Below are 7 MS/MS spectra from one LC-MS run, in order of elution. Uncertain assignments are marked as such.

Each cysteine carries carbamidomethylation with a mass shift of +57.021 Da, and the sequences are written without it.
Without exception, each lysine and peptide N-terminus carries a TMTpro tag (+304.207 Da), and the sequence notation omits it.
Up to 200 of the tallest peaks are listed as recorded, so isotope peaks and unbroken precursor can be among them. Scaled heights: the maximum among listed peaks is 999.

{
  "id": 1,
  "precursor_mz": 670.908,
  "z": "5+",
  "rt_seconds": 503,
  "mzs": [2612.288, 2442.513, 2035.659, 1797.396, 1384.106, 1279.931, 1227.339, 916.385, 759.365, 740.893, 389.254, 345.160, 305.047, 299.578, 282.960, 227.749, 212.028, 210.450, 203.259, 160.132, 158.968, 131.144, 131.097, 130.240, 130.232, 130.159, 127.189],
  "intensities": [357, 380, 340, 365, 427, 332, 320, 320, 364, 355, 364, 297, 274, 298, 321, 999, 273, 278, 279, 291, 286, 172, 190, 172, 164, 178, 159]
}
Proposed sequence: none found

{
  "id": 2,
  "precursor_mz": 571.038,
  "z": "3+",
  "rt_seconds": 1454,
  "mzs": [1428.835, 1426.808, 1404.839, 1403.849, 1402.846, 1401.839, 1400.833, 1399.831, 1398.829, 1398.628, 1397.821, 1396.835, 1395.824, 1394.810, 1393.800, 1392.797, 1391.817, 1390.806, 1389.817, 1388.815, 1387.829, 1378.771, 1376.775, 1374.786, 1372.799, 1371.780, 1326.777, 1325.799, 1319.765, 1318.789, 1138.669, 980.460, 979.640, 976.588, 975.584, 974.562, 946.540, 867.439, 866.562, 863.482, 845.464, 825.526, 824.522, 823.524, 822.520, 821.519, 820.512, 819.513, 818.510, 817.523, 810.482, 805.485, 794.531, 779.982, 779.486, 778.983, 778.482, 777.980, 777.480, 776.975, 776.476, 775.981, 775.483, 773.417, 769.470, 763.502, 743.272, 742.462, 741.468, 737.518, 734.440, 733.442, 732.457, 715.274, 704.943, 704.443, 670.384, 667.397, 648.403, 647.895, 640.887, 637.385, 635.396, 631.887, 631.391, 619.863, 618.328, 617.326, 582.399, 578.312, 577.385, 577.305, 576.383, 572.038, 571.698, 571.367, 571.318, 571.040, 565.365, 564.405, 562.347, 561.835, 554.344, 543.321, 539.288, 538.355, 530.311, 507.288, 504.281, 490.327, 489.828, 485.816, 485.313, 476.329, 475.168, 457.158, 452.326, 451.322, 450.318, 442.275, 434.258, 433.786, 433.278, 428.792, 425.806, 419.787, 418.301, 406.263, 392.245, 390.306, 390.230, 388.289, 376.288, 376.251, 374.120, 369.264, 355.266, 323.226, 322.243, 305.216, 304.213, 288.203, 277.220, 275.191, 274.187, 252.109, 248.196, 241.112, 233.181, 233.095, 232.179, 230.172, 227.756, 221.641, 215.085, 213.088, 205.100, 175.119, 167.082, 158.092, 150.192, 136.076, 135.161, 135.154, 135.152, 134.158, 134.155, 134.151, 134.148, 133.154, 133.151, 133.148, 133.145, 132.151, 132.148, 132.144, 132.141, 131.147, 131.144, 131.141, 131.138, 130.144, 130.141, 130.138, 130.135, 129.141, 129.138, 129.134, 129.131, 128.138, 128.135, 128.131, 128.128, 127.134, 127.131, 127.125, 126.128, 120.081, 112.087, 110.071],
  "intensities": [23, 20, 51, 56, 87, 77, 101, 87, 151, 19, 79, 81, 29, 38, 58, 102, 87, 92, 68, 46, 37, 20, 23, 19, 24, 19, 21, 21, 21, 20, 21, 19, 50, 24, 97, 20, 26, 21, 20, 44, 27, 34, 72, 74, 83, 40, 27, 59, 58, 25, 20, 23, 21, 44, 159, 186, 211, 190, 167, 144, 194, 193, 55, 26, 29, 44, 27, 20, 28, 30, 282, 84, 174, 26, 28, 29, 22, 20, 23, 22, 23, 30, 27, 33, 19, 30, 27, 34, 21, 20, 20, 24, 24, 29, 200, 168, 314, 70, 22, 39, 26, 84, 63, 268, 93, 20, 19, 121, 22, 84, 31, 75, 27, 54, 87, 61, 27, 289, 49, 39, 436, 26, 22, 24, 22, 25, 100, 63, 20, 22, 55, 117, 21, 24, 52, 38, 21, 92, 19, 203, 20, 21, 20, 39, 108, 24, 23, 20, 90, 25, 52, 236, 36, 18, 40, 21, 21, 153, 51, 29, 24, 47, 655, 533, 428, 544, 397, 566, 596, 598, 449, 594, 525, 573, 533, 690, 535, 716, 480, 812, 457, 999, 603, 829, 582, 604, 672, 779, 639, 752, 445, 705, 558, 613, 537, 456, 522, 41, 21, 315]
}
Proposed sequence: EKLPPSK (confidence 35%)
What each peak is:
reporter ion	126.128
reporter ion	127.125
reporter ion	127.131
reporter ion	127.134
reporter ion	128.128
reporter ion	128.131
reporter ion	128.135
reporter ion	128.138
reporter ion	129.131
reporter ion	129.134
reporter ion	129.138
reporter ion	129.141
reporter ion	130.135
reporter ion	130.138
reporter ion	130.141
reporter ion	130.144
reporter ion	131.138
reporter ion	131.141
reporter ion	131.144
reporter ion	131.147
reporter ion	132.141
reporter ion	132.144
reporter ion	132.148
reporter ion	132.151
reporter ion	133.145
reporter ion	133.148
reporter ion	133.151
reporter ion	133.154
reporter ion	134.148
reporter ion	134.151
reporter ion	134.155
reporter ion	134.158
reporter ion	135.152
reporter ion	135.154
reporter ion	135.161
tag ion	305.216
a1	406.263
b2++	433.786
b1	434.258
y1	451.322
y1 isotope	452.326
b3++	490.327
y2	538.355
parent-NH3+++	565.365
parent+++	571.040
y3	635.396
y4	732.457
b2	866.562
b3	979.640

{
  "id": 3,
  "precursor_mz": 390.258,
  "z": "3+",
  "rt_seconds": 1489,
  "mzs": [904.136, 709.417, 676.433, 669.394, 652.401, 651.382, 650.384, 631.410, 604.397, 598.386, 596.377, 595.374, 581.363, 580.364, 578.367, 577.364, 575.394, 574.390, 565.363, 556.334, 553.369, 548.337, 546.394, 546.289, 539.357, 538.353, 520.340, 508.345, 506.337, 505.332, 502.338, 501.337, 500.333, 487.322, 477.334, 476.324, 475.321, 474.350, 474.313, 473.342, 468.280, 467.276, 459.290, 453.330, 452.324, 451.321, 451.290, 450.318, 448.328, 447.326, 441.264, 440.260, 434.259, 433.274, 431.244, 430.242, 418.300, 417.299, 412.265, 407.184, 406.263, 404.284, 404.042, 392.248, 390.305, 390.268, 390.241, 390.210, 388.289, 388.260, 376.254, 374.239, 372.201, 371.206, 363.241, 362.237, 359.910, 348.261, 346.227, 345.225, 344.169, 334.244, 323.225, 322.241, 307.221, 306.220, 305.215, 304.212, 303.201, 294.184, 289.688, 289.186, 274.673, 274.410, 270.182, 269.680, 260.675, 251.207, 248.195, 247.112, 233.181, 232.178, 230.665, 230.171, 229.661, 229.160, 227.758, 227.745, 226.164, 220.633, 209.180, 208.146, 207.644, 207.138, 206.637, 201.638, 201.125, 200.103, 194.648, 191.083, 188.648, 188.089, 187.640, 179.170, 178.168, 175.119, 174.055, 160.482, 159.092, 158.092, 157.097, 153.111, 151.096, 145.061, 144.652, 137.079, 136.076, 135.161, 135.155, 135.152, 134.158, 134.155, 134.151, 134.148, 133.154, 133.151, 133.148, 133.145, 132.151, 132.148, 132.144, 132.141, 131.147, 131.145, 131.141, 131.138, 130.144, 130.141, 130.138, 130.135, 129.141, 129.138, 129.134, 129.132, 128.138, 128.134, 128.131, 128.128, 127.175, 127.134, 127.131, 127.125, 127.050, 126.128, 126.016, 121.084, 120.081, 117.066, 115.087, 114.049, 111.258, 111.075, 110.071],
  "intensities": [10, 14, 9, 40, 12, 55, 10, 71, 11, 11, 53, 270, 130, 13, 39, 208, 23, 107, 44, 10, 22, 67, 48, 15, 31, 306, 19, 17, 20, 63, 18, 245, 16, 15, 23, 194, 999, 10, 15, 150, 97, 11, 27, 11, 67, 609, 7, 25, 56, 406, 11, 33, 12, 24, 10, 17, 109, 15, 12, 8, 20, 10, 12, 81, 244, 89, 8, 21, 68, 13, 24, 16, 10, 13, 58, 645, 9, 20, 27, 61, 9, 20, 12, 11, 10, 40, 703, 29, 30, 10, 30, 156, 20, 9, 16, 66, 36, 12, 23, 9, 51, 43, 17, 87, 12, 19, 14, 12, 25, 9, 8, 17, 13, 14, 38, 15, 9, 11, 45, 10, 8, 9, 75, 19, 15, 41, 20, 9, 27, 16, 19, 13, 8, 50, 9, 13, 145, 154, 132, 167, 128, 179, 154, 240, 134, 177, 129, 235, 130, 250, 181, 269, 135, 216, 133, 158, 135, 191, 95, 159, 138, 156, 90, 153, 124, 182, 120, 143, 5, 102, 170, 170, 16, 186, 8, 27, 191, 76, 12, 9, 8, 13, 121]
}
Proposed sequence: no reliable match

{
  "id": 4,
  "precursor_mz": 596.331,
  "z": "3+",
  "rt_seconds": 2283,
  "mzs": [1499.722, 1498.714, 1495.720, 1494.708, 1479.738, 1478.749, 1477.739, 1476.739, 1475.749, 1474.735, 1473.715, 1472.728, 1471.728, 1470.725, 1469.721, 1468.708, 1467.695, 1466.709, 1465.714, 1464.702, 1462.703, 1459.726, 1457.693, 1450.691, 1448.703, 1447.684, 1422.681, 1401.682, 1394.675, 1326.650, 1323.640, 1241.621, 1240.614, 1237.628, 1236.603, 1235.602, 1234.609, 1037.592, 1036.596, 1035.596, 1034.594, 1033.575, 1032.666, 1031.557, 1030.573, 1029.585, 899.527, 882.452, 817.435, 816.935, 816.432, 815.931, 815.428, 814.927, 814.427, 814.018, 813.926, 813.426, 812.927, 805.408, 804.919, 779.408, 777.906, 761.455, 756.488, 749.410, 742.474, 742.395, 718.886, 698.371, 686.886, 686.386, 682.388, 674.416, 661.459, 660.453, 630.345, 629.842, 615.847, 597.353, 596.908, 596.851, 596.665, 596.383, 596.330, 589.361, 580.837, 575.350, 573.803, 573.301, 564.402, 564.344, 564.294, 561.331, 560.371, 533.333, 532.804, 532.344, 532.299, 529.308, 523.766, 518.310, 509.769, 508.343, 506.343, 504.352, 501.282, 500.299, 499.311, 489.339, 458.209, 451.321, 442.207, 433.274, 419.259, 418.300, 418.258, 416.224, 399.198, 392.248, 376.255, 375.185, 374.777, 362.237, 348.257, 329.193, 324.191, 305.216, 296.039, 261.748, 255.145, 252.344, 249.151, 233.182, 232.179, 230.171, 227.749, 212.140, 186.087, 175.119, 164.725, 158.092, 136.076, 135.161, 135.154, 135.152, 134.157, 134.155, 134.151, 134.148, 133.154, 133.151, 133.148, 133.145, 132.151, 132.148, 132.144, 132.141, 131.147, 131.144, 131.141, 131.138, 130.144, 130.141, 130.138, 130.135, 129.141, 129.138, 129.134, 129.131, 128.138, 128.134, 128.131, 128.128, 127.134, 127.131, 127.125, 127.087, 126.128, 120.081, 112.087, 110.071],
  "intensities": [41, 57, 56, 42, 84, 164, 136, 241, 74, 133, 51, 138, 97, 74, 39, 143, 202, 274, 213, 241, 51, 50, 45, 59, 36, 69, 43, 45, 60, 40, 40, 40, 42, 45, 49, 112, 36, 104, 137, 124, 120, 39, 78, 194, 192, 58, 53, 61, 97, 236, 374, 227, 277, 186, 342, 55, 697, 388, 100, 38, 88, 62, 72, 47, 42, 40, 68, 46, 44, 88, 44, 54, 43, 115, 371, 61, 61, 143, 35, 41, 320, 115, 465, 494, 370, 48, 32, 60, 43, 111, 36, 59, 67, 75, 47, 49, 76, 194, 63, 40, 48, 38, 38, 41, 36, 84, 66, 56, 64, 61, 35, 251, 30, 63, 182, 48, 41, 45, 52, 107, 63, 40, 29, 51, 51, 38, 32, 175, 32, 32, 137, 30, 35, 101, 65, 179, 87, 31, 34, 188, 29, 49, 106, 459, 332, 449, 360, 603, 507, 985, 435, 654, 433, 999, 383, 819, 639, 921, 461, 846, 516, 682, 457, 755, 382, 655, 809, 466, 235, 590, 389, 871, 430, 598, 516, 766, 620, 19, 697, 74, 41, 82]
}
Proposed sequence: no peptide assigned

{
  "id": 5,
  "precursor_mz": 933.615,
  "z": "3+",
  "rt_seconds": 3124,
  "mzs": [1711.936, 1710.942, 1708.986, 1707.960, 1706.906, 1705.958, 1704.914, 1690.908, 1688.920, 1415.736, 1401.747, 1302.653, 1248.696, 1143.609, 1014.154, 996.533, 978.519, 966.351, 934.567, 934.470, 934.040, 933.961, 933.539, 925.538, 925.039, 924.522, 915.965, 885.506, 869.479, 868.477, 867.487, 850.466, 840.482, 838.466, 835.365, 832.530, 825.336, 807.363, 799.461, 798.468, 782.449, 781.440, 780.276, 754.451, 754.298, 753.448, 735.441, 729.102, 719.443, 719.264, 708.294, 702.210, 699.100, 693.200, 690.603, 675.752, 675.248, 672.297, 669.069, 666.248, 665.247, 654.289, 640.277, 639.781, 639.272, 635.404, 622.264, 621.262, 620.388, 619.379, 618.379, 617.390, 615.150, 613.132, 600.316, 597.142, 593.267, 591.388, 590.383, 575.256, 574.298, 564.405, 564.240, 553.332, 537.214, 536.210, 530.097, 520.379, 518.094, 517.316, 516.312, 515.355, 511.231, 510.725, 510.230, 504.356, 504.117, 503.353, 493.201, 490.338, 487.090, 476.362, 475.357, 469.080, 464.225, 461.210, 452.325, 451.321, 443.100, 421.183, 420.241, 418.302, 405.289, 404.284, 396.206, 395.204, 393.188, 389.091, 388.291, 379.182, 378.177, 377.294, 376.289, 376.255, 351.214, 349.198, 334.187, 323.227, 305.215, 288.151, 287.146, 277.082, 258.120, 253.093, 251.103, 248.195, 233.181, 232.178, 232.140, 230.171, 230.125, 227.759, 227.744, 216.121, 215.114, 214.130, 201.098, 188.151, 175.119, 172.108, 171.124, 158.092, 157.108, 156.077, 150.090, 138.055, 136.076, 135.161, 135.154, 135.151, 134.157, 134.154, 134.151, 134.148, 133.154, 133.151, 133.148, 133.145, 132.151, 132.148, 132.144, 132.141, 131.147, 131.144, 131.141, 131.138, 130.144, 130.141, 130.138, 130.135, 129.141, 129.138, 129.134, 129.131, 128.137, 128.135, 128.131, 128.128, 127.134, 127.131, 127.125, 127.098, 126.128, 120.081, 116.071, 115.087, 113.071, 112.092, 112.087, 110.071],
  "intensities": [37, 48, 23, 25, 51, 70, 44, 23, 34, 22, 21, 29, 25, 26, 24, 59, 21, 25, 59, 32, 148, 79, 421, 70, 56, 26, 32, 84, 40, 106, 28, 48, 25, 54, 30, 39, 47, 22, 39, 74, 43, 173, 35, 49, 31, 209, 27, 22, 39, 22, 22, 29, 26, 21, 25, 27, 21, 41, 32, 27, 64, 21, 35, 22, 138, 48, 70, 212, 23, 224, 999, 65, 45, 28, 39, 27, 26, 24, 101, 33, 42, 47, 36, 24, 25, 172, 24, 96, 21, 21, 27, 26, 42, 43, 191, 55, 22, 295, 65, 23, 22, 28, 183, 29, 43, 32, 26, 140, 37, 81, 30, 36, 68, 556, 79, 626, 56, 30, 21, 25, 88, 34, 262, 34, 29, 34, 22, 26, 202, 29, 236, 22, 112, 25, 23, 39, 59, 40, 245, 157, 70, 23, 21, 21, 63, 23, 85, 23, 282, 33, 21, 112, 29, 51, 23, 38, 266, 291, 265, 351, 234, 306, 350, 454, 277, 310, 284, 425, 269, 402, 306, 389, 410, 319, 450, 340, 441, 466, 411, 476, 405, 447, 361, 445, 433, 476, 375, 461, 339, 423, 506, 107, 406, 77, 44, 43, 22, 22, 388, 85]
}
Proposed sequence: unassigned

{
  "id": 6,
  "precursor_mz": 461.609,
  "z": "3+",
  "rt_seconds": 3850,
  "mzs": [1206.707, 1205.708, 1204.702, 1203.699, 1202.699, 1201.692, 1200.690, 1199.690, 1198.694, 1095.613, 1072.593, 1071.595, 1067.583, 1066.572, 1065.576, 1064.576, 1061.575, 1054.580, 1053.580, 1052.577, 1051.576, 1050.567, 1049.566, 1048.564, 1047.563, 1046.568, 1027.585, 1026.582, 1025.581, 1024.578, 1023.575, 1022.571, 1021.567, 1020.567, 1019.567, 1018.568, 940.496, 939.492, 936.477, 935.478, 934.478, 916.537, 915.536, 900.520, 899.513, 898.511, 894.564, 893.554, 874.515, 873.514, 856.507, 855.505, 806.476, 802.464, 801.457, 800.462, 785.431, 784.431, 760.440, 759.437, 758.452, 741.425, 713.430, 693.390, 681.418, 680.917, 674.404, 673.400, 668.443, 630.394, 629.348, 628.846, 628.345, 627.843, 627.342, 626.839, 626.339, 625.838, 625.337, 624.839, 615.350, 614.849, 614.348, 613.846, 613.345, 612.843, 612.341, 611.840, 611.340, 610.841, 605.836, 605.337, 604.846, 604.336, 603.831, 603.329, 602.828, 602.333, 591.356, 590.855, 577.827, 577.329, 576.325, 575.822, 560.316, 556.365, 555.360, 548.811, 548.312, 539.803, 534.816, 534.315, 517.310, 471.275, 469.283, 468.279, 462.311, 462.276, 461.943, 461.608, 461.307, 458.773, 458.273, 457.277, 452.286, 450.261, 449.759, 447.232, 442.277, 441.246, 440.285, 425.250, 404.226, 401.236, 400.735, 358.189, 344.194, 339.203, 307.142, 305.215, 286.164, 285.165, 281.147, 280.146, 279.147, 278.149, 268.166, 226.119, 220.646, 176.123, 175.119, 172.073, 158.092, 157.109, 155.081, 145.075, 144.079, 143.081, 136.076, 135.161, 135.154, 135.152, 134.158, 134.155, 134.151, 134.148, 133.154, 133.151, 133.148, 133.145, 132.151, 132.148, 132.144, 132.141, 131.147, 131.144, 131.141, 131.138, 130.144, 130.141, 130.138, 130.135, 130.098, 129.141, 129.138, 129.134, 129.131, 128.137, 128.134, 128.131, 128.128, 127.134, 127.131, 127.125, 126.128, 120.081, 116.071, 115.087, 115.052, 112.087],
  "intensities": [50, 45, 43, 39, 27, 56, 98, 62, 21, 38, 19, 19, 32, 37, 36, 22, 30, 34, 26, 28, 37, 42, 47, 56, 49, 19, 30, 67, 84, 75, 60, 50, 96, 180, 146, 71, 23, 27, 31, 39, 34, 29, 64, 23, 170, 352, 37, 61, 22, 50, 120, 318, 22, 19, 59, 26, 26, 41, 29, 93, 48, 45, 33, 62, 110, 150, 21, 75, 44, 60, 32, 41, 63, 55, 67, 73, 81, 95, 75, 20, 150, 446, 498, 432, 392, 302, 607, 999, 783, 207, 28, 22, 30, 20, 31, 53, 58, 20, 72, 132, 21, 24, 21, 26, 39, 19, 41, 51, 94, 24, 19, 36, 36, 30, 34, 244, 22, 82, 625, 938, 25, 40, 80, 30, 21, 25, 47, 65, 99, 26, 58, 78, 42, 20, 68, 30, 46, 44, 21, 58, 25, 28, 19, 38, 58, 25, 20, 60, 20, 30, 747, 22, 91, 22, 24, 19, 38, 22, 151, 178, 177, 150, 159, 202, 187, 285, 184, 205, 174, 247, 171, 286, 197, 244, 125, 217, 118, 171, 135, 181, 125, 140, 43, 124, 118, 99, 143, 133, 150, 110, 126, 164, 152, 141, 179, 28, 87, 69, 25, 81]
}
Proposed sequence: no peptide assigned

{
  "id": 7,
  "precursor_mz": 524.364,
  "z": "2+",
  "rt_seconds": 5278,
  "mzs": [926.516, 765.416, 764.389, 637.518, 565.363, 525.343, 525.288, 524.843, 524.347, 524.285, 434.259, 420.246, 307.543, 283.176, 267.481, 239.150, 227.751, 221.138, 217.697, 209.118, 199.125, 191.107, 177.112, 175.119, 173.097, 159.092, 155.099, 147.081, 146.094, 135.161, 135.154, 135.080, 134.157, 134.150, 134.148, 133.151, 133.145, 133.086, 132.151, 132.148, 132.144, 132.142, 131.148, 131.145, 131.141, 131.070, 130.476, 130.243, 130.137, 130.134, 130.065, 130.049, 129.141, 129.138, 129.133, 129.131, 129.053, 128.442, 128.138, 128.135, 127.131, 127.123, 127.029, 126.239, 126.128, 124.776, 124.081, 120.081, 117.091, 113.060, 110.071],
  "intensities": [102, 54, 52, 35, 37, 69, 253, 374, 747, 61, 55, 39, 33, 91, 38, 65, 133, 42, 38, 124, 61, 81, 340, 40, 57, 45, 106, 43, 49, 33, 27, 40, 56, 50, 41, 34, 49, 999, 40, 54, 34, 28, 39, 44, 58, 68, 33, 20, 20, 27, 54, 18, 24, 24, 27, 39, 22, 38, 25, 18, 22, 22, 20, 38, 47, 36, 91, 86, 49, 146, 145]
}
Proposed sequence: unassigned

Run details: The sample material stems from Homo sapiens. Recorded for this sample: material: cells. Digestion of the proteins employed trypsin. Fragmentation = HCD.